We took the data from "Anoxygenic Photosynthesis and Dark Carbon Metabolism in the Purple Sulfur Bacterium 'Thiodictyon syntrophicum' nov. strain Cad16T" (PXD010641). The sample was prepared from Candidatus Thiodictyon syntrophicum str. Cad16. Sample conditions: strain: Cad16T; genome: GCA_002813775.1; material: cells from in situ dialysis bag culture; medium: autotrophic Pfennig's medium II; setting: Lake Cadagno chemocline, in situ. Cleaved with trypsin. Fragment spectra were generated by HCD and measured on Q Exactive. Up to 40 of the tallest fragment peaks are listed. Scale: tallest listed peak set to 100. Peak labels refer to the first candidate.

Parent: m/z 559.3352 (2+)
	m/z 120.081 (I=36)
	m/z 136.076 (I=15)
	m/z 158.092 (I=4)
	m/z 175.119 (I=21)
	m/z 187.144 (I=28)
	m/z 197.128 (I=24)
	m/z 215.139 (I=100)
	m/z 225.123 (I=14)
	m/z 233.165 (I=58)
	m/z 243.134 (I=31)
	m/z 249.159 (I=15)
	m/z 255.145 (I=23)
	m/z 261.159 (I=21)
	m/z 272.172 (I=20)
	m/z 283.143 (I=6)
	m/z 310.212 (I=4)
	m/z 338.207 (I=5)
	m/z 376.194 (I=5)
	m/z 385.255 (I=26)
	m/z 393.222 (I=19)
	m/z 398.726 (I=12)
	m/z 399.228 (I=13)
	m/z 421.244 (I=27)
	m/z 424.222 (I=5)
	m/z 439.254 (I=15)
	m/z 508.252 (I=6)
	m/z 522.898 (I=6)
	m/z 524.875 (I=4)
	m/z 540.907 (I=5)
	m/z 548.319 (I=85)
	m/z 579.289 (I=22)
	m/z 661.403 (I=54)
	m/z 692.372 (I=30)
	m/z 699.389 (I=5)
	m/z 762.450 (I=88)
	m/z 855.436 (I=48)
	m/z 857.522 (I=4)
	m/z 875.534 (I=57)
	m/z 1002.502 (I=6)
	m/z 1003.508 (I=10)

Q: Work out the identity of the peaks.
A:
* 175.119 = y1 +R
* 272.172 = y2 +P
* 385.255 = y3 +L
* 548.319 = y4 +Y
* 661.403 = y5 +L
* 762.450 = y6 +T
* 875.534 = y7 +L
* 243.134 = b2 +EL
* 158.092 = y1-NH3
* 255.145 = y2-NH3
* 857.522 = y7-H2O
* 225.123 = b2-H2O
* 338.207 = b3-H2O
* 439.254 = b4-H2O
* 215.139 = a2
* 136.076 = immonium Y

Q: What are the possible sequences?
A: ELLTLYLPR (prob. 0.99)
Probable second peptide in the scan: IFYLADAFR (2+, m/z 558.30): b2 261.159, y3 393.222, b3 424.222, y4 508.252, y5 579.289, y6 692.372, y7 855.436, y8 1002.502